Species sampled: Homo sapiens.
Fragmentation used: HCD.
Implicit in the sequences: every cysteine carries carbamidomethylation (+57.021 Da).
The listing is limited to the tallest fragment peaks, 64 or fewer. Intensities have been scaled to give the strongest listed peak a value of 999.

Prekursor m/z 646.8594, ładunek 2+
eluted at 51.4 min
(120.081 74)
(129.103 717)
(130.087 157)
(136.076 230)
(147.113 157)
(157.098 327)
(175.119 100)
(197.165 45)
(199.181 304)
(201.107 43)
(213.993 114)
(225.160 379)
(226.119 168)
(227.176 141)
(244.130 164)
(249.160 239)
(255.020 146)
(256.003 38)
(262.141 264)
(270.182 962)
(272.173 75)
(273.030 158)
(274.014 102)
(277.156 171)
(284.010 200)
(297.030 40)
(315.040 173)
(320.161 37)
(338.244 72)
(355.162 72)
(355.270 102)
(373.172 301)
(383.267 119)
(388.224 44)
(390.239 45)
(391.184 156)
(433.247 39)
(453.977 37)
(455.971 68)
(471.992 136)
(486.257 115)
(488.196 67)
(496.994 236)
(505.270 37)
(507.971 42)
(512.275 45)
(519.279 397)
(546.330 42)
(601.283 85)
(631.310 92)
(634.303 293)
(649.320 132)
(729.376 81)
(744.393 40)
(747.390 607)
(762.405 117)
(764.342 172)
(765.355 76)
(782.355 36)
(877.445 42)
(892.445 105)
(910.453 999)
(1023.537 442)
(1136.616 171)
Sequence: GVLLYLDKEDK [99%]
Mods: none; Chemical formula: C59H97N13O19; Theoretical neutral mass: 1291.7024 Da; Backbone bonds with an ion: 9 of 10; Organism: Homo sapiens; Measured neutral mass: 1291.704 Da; Residues whose order the peaks leave open: G1-V2
Interpreted peaks: a2+ (129.103), y1-NH3+ (130.087), Y immonium (136.076), y1+ (147.113), b2+ (157.098), internal-LL-CO (199.181), internal-LL (227.176), y2-H2O+ (244.130), internal-LY-CO (249.160), y2+ (262.141), b3+ (270.182), internal-LY (277.156), a4+ (355.270), y3-H2O+ (373.172), b4+ (383.267), internal-LLY (390.239), y3+ (391.184), internal-LDKE (486.257), internal-DKED (488.196), internal-LYLD (505.270), y8++ (512.275), y4+ (519.279), b5+ (546.330), y5+ (634.303), y6-H2O+ (729.376), y6+ (747.390), y7-H2O+ (892.445), y7+ (910.453), y8+ (1023.537), y9+ (1136.616)